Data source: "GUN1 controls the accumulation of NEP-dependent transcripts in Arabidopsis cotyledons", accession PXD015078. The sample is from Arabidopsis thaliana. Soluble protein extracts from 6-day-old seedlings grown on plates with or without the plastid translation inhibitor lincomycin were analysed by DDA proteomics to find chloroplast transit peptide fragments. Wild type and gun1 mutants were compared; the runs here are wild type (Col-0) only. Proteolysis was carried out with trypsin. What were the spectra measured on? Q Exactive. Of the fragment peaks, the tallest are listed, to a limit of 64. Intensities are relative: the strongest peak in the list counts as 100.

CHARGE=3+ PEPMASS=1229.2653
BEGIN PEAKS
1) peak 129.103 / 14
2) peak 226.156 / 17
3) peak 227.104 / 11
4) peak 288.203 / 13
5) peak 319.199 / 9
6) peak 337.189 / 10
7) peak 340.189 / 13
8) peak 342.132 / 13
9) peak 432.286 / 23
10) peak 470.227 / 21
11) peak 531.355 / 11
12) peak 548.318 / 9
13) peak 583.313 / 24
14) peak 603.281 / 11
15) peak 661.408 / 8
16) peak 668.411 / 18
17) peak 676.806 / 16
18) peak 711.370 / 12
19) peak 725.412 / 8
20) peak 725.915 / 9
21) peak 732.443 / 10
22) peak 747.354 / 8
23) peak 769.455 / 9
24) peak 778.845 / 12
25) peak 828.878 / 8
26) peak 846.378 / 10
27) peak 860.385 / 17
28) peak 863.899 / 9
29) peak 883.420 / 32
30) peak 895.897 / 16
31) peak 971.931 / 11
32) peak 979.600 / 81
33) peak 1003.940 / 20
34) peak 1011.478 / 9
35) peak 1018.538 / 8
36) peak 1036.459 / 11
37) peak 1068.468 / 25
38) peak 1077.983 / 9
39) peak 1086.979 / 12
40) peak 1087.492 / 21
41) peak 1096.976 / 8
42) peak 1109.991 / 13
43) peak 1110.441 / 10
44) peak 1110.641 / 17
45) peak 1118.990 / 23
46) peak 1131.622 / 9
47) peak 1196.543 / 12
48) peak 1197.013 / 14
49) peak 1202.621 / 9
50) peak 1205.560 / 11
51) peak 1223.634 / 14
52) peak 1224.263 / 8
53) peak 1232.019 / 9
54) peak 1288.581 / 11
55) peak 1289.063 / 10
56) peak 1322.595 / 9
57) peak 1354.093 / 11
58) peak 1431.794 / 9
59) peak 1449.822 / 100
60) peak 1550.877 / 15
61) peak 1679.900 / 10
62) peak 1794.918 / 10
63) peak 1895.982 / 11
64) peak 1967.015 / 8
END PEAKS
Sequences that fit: unidentified
Neutral mass: 3684.774 Da